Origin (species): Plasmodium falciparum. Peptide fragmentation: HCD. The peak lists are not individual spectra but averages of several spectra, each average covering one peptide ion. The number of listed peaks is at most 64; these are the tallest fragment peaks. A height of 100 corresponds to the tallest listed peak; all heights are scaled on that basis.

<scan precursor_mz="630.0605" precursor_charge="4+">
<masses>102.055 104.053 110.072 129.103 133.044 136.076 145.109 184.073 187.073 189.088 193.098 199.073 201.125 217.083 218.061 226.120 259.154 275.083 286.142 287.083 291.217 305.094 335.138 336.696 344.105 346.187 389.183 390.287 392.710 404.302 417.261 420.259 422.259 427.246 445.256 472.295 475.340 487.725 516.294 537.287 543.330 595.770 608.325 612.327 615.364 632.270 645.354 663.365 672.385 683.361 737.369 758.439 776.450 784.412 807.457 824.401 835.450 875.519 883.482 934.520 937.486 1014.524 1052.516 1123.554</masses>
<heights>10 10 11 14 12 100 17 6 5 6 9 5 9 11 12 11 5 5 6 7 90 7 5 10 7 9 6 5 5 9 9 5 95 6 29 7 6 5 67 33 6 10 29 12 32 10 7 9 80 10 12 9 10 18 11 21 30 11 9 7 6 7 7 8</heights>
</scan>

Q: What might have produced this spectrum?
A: [iTRAQ4plex]-NSVAVGYVGC[Carbamidomethyl]GSVADLSEADMK[iTRAQ4plex]
Estimated confidence: confident

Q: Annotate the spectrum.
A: imm(Y) 136.076; y2 422.259; y1 291.217; b6 672.385; b4 516.294; y3 537.287; b5 615.364; b7 835.450; y4 608.325; b3 445.256; y6 824.401; cleaved tag 145.109; y5 737.369; imm(C(cam)) 133.044; internal GC[Carbamidomethyl] 218.061; internal SE 217.083; a7 807.457; imm(E) 102.055; imm(M) 104.053; internal LS 201.125; b2 346.187; a3 417.261; y9 1123.554; internal C[Carbamidomethyl]GS 305.094; b8 934.520; internal C[Carbamidomethyl]GS-H2O 287.083; y8 1052.516; internal SE-CO 189.088; b3-H2O 427.246; y7 937.486; internal VAD 286.142; internal AD 187.073; internal SE-H2O 199.073; b1 259.154; internal GC[Carbamidomethyl]G 275.083

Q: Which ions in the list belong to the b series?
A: b1, b2, b3, b4, b5, b6, b7 and b8.

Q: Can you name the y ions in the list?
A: y1, y2, y3, y4, y5, y6, y7, y8 and y9.

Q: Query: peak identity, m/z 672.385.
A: For m/z 672.385, the assignment is b6: the first 6 residues (NSVAVG), charge 1+.

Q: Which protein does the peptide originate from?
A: Leucine aminopeptidase (LAP, Q8IL11), residues 183 to 204.